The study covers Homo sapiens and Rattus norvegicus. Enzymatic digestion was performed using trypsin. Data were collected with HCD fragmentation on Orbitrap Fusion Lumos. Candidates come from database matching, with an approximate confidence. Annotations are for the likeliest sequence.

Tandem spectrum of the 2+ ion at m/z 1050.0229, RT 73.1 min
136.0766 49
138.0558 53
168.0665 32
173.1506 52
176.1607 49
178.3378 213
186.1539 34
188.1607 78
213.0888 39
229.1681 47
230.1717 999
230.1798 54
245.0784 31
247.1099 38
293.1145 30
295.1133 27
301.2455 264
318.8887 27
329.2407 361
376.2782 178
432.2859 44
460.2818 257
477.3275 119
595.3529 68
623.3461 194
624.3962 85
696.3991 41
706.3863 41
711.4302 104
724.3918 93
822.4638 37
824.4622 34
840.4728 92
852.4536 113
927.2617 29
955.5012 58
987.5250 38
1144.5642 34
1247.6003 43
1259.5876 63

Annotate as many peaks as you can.
376.2782 y1+ +K(+229.16) | 477.3275 y2+ +T | 624.3962 y3+ +F | 711.4302 y4+ +S | 840.4728 y5+ +E | 955.5012 y6+ +D | 1247.6003 y8+ +YE | 329.2407 b1+ +(+229.16)-V | 460.2818 b2+ +M | 623.3461 b3+ +Y | 724.3918 b4+ +T | 852.4536 b5+ +Q | 1144.5642 b7+ +YE | 1259.5876 b8+ +D | 822.4638 y5-H2O+ | 706.3863 b4-H2O+ | 301.2455 a1+ | 432.2859 a2+ | 595.3529 a3+ | 696.3991 a4+ | 824.4622 a5+ | 245.0784 ED internal | 293.1145 YE internal | 295.1133 MY internal | 136.0766 imm(Y) | 230.1717 intact tag

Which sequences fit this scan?
(+229.16)-VMYTQYEDESFTK(+229.16)
ID confidence: 99%

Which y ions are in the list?
y1, y2, y3, y4, y5, y6 and y8.

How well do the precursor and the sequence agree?
Since the calculated m/z is 1050.0240, the error works out to -1.1 ppm.

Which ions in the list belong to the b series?
b1, b2, b3, b4, b5, b7 and b8.

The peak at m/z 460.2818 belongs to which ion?
The ion at m/z 460.2818 is b2+, corresponding to the first 2 residues (VM), charge 1+.